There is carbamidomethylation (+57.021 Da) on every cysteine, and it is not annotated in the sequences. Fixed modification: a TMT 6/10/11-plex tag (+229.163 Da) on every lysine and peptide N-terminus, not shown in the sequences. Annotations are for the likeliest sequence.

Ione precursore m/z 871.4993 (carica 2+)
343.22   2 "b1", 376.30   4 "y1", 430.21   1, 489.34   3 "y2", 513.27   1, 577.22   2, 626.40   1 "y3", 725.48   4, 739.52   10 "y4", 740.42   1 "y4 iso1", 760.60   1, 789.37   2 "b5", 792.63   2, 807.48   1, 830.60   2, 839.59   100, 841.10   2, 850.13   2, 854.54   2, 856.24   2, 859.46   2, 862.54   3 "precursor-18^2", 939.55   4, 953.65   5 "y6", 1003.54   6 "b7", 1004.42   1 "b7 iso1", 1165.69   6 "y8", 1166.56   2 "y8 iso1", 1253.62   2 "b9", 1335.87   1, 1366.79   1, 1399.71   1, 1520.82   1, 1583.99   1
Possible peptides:
1. ISM[Oxidation]PDVDLHLK - 99%
Formula: C72[13C]8H134N16[15N]2O22S
Calculated monoisotopic mass: 1740.9850 Da
Precursor mass error: -0.5 ppm
Share of listed intensity explained: 27%
Bonds covered: 7 of 10
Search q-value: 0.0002
Protein match: Neuroblast differentiation-associated protein AHNAK (AHNAK, Q09666)
Species: Homo sapiens
Residues whose order the peaks leave open: S2-M3, P4-D5, V6-D7

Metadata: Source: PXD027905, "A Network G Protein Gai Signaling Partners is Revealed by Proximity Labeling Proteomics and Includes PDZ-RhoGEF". Organism of origin: Homo sapiens. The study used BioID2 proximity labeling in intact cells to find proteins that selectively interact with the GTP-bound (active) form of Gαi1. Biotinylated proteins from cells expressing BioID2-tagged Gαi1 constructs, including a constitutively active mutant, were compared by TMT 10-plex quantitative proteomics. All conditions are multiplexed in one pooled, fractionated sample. The proteins had been digested by trypsin. Instrument: Orbitrap Fusion; fragmentation: CID. Fragment masses are of low resolution, good to about 0.5 m/z.